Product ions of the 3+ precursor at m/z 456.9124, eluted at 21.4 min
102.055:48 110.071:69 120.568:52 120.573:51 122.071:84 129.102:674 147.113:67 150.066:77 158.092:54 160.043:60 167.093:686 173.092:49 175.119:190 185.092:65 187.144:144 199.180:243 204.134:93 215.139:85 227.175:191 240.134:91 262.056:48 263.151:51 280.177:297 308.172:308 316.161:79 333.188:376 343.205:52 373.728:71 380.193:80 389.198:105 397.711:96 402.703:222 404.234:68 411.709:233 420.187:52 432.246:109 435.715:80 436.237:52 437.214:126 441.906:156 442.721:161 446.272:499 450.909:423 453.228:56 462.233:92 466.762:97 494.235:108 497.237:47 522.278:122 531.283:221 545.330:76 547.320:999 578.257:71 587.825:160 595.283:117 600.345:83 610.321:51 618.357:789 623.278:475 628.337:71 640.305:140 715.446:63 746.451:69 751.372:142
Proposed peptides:
1. H(cam)LEGEKATLSAR [uncertain, 55%]
2. (cam)-HLEGEKATLSAR [outside chance, 35%]
Protein's organism: Caenorhabditis elegans
Fragment matches (best match):
102.055 48 Imm-E
110.071 69 Imm-H
120.568 52 n/a
120.573 51 n/a
122.071 84 n/a
129.102 674 n/a
147.113 67 n/a
150.066 77 n/a
158.092 54 y1-NH3
160.043 60 n/a
167.093 686 a1
173.092 49 internal AT
175.119 190 y1
185.092 65 n/a
187.144 144 internal TL-CO
199.180 243 n/a
204.134 93 n/a
215.139 85 internal TL
227.175 191 n/a
240.134 91 n/a
262.056 48 n/a
263.151 51 n/a
280.177 297 a2
308.172 308 b2
316.161 79 y3-NH3
333.188 376 y3
343.205 52 n/a
373.728 71 y7(2+)
380.193 80 n/a
389.198 105 n/a
397.711 96 n/a
402.703 222 b7-H2O(2+)
404.234 68 n/a
411.709 233 b7(2+)
420.187 52 n/a
432.246 109 n/a
435.715 80 n/a
436.237 52 n/a
437.214 126 b3
441.906 156 n/a
442.721 161 n/a
446.272 499 y4
450.909 423 prec-H2O(3+)
453.228 56 b8-H2O(2+)
462.233 92 b8(2+)
466.762 97 y9(2+)
494.235 108 b4
497.237 47 n/a
522.278 122 y10-H2O(2+)
531.283 221 y10(2+)
545.330 76 n/a
547.320 999 y5
578.257 71 n/a
587.825 160 y11(2+)
595.283 117 a5
600.345 83 y6-H2O
610.321 51 n/a
618.357 789 y6
623.278 475 b5
628.337 71 n/a
640.305 140 n/a
715.446 63 n/a
746.451 69 y7
751.372 142 b6

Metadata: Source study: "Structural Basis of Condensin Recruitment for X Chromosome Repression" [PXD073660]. Sample source (organism): Caenorhabditis elegans. Conditions of this sample: treatment: BS3 cross-linking; dose: 0.5 mM BS3; extract: in-gel trypsin digest of cross-linked bands. Digestion protease: trypsin. Acquired on Orbitrap Ascend.